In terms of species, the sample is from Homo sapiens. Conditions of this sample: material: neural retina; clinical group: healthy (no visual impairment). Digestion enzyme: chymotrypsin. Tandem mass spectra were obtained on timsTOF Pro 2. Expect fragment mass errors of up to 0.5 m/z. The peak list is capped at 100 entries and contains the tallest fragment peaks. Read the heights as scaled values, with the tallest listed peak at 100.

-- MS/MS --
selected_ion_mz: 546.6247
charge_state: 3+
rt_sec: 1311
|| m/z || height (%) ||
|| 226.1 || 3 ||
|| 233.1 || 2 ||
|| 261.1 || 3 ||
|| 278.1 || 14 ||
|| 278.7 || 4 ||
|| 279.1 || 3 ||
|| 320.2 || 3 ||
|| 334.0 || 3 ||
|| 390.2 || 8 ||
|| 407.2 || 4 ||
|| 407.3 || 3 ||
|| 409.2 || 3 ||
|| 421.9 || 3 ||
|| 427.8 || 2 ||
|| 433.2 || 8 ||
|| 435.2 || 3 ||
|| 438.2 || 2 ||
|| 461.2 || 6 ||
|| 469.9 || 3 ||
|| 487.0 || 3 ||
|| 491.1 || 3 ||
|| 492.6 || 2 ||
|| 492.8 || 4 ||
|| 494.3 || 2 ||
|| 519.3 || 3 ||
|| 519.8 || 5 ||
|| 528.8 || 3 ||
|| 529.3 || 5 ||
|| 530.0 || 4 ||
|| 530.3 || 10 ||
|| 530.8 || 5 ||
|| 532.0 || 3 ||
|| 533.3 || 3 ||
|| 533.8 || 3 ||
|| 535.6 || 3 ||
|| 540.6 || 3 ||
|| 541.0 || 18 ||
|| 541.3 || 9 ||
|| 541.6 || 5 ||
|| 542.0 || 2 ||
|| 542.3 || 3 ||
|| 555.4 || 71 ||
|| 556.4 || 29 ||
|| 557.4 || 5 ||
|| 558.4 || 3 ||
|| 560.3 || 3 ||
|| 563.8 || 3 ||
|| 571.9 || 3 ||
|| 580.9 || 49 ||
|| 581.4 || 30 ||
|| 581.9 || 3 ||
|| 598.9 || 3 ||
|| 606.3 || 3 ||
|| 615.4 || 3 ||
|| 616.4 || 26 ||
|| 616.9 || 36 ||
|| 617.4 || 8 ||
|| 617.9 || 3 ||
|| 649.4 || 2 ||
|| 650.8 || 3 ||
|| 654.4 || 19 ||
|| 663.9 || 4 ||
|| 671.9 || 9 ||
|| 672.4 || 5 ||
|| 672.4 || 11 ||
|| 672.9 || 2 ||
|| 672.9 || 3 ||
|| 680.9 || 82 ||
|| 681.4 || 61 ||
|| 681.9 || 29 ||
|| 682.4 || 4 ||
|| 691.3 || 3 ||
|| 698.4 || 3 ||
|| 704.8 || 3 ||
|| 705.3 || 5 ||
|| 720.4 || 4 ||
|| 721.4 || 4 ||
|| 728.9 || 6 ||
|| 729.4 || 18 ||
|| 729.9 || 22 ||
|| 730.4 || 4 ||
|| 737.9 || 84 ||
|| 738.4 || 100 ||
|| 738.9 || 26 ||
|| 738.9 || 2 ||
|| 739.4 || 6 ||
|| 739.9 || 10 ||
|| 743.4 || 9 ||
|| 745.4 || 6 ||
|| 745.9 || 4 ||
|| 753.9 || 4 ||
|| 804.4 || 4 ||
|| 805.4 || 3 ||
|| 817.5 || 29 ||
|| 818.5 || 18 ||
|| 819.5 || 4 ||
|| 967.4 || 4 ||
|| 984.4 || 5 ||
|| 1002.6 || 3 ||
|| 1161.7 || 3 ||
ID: YNEATGGKYVPRAVL
Estimated probability: 99%
Competing matches: -
PTMs: none
Theoretical neutral mass: 1636.8573 Da
Precursor mass error: -3.1 ppm
Bond coverage: 9 of 14
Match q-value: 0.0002
Annotation:
  555.4 y5
  654.4 y6
  817.5 y7
  1002.6 y9
  530.3 y10(2+)
  580.9 y11(2+)
  616.4 y12(2+)
  680.9 y13(2+)
  737.9 y14(2+)
  278.1 b2
  407.2 b3
  984.4 b9
  671.9 y13-H2O(2+)
  541.0 precursor-H2O(3+)
  556.4 y5+i
  818.5 y7+i